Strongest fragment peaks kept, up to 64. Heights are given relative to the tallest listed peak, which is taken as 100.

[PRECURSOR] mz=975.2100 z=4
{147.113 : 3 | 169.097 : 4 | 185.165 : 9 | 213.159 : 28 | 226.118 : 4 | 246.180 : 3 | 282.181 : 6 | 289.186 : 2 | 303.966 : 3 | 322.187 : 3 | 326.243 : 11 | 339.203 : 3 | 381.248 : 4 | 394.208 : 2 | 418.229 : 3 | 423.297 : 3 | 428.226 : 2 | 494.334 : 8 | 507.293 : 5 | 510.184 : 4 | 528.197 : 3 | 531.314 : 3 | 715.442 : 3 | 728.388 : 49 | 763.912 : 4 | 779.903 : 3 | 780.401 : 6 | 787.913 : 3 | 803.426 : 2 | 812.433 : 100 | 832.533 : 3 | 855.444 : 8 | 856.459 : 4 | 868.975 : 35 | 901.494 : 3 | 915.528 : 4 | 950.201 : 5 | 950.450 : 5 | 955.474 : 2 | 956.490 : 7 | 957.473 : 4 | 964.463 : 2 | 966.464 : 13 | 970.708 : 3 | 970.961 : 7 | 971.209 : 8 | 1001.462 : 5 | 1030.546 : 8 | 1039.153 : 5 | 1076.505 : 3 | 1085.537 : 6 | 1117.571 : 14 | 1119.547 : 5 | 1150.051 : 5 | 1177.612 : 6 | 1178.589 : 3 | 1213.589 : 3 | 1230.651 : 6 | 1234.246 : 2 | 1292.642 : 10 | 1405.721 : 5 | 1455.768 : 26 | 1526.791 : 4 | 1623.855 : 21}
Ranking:
- TPSQEQLLAAAMAAARGEDEEEVSEAQETPDHAIFR (60%)
Identified fragments: 322.187 y2+; 428.226 y7++; 855.444 y7+; 956.490 y8+; 970.708 p-H2O++++; 970.961 p-NH3++++; 971.209 p-NH3++++ iso1; 1076.505 y30+++; 1085.537 y9+; 1213.589 y10+
Looks chimeric with: LVLPAPQISDAELQEVVK, 2+, precursor 975.05. Ions: 147.113 y1+; 213.159 b2+; 246.180 y2+; 326.243 b3+; 423.297 b4+; 494.334 b5+; 1117.571 y10+; 1230.651 y11+; 1455.768 y13+; 1623.855 y15+

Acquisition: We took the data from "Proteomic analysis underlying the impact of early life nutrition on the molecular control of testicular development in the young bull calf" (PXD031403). The sample was prepared from Bos taurus. Recorded for this sample: material: testes parenchyma. Enzyme: trypsin. Which instrument and fragmentation? Q Exactive and HCD.